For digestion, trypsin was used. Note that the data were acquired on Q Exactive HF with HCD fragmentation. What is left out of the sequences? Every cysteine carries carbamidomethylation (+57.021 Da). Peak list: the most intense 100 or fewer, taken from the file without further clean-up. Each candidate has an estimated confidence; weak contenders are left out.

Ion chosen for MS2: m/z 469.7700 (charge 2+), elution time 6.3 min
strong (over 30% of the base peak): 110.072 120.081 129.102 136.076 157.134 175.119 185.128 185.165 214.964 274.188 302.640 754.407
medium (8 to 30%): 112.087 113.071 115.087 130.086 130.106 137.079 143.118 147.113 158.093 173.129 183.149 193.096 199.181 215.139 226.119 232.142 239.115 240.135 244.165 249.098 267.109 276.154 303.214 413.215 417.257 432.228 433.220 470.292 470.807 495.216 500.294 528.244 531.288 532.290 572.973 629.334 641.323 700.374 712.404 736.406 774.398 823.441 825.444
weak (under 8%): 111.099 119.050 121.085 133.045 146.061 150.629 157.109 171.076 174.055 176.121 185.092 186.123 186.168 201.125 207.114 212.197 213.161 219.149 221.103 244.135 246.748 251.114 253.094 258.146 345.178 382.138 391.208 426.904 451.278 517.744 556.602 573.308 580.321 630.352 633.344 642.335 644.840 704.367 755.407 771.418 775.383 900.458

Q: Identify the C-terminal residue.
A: That is lysine (K).

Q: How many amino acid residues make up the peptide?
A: The peptide is 8 residues long.

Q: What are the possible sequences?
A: IAIIDHEK
Match probability: 0.99

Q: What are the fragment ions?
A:
y1	147.113
y2	276.154
y3	413.215
y4	528.244
y5	641.323
y6	754.407
y7	825.444
b2	185.128
y1-H2O	129.102
y1-NH3	130.086
y2-H2O	258.146
y6-H2O	736.406
a2	157.134
int(DHE)	382.138
int(IDHE)	495.216
imm. H	110.072
y1-H2O 13C	130.106
y6 13C	755.407

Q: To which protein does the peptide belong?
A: glucose-6-phosphate 1-epimerase (LOC100843931, I1J2U2), residues 237 to 244; number of other genes with the same peptide: 1.

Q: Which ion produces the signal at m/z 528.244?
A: It is y4 at m/z 528.244: the last 4 residues (DHEK), charge 1+.